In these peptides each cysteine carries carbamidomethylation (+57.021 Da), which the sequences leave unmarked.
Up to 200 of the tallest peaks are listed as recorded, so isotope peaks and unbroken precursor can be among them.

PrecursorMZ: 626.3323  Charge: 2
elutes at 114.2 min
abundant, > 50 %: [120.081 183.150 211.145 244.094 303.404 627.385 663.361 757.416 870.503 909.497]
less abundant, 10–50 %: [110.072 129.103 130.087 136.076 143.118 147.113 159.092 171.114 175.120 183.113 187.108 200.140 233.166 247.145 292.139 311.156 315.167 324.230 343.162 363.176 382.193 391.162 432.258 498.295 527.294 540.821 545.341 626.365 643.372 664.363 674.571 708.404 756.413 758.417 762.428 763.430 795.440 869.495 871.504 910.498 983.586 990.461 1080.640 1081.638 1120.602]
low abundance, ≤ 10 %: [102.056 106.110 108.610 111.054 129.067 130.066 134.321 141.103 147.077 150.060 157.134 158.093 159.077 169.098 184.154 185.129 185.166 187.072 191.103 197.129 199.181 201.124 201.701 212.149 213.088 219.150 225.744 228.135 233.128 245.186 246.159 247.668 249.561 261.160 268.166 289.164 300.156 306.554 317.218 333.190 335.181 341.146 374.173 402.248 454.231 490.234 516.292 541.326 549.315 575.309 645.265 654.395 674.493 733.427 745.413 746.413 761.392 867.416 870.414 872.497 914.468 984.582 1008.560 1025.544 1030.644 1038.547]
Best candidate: AGDVFVFNNLR, 99%
Modifications: none | Chemical formula: C57H86N16O16 | Explained intensity: 22% | Neutral mass: 1250.650 Da | Termini: one end was not made by the enzyme | Stretches of unproven order: A1-G2, N9-L10
Peaks accounted for: {"111.054": "b2-H2O", "120.081": "imm. F", "129.067": "b2", "158.093": "y1-NH3", "175.120": "y1", "244.094": "b3", "315.167": "a4", "343.162": "b4", "402.248": "y3", "490.234": "b5", "516.292": "y4", "663.361": "y5", "664.363": "y5 isotope", "762.428": "y6", "763.430": "y6 isotope", "909.497": "y7", "910.498": "y7 isotope", "1008.560": "y8"}

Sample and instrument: Species: Drosophila melanogaster. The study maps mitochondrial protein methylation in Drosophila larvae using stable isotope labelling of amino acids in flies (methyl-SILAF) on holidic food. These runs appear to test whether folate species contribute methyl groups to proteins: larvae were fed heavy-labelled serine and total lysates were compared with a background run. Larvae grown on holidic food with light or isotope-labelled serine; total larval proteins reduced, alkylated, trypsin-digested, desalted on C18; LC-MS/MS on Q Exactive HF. The digesting enzyme was trypsin. Which fragmentation method? HCD.